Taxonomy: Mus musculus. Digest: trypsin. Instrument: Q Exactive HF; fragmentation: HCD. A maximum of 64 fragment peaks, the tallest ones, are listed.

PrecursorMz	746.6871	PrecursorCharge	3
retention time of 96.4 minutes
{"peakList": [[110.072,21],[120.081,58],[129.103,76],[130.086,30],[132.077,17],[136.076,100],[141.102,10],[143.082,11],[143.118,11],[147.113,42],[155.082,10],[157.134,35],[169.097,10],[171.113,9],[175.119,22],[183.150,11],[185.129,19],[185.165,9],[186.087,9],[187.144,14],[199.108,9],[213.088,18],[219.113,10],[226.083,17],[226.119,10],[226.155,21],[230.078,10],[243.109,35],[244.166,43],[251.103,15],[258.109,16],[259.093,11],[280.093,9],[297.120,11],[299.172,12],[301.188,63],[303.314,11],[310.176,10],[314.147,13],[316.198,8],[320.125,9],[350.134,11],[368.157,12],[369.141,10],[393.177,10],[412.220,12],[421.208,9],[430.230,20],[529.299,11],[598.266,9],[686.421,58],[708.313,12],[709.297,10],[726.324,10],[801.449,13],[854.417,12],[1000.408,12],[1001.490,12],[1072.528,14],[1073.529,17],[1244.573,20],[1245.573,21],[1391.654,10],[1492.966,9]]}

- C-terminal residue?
  Residue: lysine (K).

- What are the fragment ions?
    147.113 y1 +K
  310.176 y2 +Y
  598.266 y4 +C[+57.0215]Q
  726.324 y5 +Q
  854.417 y6 +K
  1001.490 y7 +F
  1072.528 y8 +A
  1244.573 y10 +GD
  1391.654 y11 +F
  185.129 b2 +LA
  299.172 b3 +N
  129.103 y1-H2O
  130.086 y1-NH3
  421.208 y3-NH3
  709.297 y5-NH3
  157.134 a2
  258.109 int. AAD
  314.147 int. ANQ
  320.125 int. FGD
  350.134 int. ADY
  120.081 immonium F
  136.076 immonium Y
  1073.529 y8 M+1
  1245.573 y10 M+1

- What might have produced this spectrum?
  LANQAADYFGDAFKQC[+57.0215]QYK
Confidence in the match: very high

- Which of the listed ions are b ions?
  b2 and b3.

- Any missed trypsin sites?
  1 in total, after K14.

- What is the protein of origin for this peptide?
  Programmed cell death 6-interacting protein (Pdcd6ip, Q9WU78), residues 216 to 234.

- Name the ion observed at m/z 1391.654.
  mz=1391.654; ion=y11; description=the last 11 residues (FGDAFKQCQYK), charge 1+